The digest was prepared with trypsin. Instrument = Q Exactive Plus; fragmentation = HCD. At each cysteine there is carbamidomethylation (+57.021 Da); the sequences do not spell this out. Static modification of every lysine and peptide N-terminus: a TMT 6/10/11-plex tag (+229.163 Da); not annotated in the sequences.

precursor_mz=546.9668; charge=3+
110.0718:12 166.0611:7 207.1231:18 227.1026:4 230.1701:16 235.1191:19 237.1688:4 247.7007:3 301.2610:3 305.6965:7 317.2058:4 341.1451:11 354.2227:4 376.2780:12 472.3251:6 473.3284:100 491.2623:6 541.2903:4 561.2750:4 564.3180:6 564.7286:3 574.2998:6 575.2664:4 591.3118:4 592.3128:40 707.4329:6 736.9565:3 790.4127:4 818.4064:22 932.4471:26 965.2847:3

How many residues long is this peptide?
11 residues long.

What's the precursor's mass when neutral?
1637.879 Da, found by subtracting 1.00728 from the m/z and multiplying the difference by 3.

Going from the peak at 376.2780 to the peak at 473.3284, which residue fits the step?
Delta = 97.0504; match: proline (P) (residue mass 97.0528).

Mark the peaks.
376.2780: y1 +K; 473.3284: y2 +P; 237.1688: y2²⁺; 305.6965: y3²⁺ +H; 707.4329: y4 +P; 354.2227: y4²⁺; 317.2058: b1 +S; 491.2623: b3 +SS; 592.3128: b4 +T; 818.4064: b6 +PE; 932.4471: b7 +N; 574.2998: b4-H2O; 575.2664: b9-NH3²⁺; 564.3180: a4; 790.4127: a6; 541.2903: precursor-NH3³⁺; 207.1231: PH-CO internal; 227.1026: PE internal; 235.1191: PH internal; 341.1451: PEN internal; 110.0718: imm(H); 230.1701: whole tag

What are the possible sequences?
SSSTPENPHPK
Probability: 99%

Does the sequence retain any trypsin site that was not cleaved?
No missed sites.

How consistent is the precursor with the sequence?
Error in ppm: +0.4 (calculated m/z 546.9666).

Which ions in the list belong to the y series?
y1, y2, y3 and y4.

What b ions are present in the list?
b1, b3, b4, b6 and b7.